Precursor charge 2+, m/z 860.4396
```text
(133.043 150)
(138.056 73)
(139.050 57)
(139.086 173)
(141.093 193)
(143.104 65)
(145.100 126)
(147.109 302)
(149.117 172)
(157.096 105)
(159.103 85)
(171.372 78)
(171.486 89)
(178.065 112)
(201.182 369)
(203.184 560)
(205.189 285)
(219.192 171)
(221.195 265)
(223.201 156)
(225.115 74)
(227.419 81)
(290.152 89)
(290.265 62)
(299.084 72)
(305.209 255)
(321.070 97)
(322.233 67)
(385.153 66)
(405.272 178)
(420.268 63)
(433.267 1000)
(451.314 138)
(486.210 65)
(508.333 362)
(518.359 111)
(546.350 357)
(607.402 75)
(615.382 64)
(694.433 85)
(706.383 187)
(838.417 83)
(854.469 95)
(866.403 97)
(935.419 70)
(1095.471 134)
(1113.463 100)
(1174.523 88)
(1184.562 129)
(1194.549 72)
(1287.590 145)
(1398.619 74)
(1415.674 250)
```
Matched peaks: C(cam) immonium 133.043; whole tag 305.209; a1 405.272; b1 433.267; y1 451.314; y2 508.333; a2 518.359; b2 546.350; y3 607.402; y4 694.433; b3 706.383; a4 838.417; y5 854.469; b4 866.403; b6-H2O 1095.471; b6 1113.463; y7 1174.523; y8 1287.590
Proposed peptide: (itraq8)-QLC(cam)C(cam)C(cam)SVGK(itraq8)
P(correct): 99%
Mods: an iTRAQ 8-plex tag on the N-terminus, carbamidomethylation on C3, carbamidomethylation on C4, carbamidomethylation on C5 and an iTRAQ 8-plex tag on K9
Molecular formula: C56[13C]14H122N20[15N]2O21S3
Share of listed intensity explained: 43%
Bond coverage: 8 of 8
Precursor neutral mass: 1718.865 Da

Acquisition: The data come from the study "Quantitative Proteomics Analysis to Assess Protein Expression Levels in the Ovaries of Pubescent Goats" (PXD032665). This sample is of Capra hircus origin. Experimental condition: strain: Anhui white goat; material: ovary; itraq mix: prepubertal and pubertal ovaries. Digestion was done with trypsin. Data acquired on Q Exactive HF.